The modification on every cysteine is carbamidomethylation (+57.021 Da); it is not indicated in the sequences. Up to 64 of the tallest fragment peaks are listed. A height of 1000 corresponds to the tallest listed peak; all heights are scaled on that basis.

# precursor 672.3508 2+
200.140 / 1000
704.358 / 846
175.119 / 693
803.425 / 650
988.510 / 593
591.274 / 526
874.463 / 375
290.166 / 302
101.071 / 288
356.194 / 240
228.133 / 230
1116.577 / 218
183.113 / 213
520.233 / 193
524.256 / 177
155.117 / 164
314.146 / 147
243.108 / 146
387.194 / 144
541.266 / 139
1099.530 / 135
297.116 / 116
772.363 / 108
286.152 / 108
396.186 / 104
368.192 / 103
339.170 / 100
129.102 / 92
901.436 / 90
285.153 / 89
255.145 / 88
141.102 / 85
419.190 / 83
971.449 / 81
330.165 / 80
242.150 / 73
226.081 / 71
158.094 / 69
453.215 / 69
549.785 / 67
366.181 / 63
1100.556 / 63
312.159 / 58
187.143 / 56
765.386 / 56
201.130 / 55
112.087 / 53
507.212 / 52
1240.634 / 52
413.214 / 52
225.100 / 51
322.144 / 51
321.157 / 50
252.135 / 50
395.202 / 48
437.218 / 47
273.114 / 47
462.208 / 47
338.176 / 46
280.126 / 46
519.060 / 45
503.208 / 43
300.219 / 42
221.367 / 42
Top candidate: NLQNAVIATEDR (firm)
Mods: none; Backbone bonds with an ion: 9 of 11; Organism: Streptococcus pneumoniae; Observed mass: 1342.687 Da
Marked peaks:
101.07 imm(Q)
112.09 imm(R-NH3)
158.09 y1-NH3+
175.12 y1+
200.14 a2+
228.13 b2+
242.15 int. LQ
243.11 int. QN
273.11 y2-NH3+
285.15 int. NAV
314.15 int. QNA
339.17 b3-NH3+
356.19 b3+
413.21 int. QNAV
419.19 y3+
453.22 b4-NH3+
503.21 y4-NH3+
520.23 y4+
541.27 b5+
549.79 y10-H2O++
591.27 y5+
704.36 y6+
803.43 y7+
874.46 y8+
988.51 y9+
1099.53 y10-NH3+
1116.58 y10+

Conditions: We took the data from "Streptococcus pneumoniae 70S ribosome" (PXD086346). The sample comes from Streptococcus pneumoniae TIGR4. Cleavage enzyme: trypsin. For these measurements the instrument was Q Exactive HF.